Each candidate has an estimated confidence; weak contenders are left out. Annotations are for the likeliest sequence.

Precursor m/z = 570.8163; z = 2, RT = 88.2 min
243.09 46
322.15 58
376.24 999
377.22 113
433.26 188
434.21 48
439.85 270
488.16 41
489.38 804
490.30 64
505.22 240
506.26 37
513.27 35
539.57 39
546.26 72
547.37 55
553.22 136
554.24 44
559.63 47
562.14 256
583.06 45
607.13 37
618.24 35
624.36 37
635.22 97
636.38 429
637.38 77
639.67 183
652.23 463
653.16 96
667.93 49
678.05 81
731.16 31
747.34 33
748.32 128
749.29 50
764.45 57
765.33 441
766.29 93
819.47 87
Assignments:
376.24 y1
489.38 y2
652.23 b5
765.33 b6
636.38 y3
439.85 y5^2
505.22 b4
748.32 b6-17
635.22 b5-17
653.16 b5+i
766.29 b6+i
637.38 y3+i
490.30 y2+i
764.45 y4
749.29 b6-17+i
488.16 b4-17
506.26 b4+i
513.27 y6^2
Candidate sequences:
1) DFNQFIK[+229.1629] 99%
Mods: a TMT 6/10/11-plex tag on K7; Calculated monoisotopic mass: 1139.6178 Da; Share of listed intensity explained: 72%; Bond coverage: 6 of 6; Observed mass: 1139.618 Da; Residues the ladder does not order: none

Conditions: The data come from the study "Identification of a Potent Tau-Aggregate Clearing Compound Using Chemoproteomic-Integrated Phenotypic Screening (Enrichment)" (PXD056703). The sample derives from Homo sapiens. Experimental condition: strain: SH-SY5Y; material: cell lysate; extract: streptavidin enrichment of probe-labelled proteins. The peptides come from proteins digested with trypsin. MS2 spectra: CID, acquired on Orbitrap Fusion Lumos. The fragment scans are low resolution (about ±0.5 m/z).